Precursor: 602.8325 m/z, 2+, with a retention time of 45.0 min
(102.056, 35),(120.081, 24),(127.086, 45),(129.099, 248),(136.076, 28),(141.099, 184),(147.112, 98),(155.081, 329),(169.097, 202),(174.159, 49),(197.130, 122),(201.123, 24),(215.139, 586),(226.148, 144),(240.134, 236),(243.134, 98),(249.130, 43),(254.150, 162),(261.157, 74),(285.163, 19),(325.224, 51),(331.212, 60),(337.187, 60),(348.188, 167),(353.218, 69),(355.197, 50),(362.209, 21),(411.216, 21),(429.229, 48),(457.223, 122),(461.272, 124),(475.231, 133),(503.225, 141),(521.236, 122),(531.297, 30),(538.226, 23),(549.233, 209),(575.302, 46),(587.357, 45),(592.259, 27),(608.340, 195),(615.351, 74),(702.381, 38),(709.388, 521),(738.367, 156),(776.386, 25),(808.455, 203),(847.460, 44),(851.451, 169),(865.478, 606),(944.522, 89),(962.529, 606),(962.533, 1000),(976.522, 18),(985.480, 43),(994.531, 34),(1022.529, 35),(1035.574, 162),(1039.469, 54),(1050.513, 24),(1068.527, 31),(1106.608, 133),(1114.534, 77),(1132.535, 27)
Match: ELPGVTFLSNK - 0.99
Modified residues: none | Molecular formula: C55H89N13O17 | Monoisotopic mass: 1203.6499 Da | Mass error: +0.4 ppm | Matched intensity: 47% | Bonds covered: 9 of 10 | Measured neutral mass: 1203.650 Da
Peak identities:
865.478: y8
962.529: y9
215.139: a2
709.388: y6
155.081: int. PG
808.455: y7
608.340: y5
348.188: y3
254.150: int. PGV
461.272: y4
147.112: y1
243.134: b2
615.351: int. PGVTFL
261.157: y2
355.197: y6²⁺
127.086: int. PG-CO
847.460: y8-H2O
102.056: a1
120.081: immonium F
201.123: int. VT
362.209: int. TFL

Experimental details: Digestion protease: trypsin.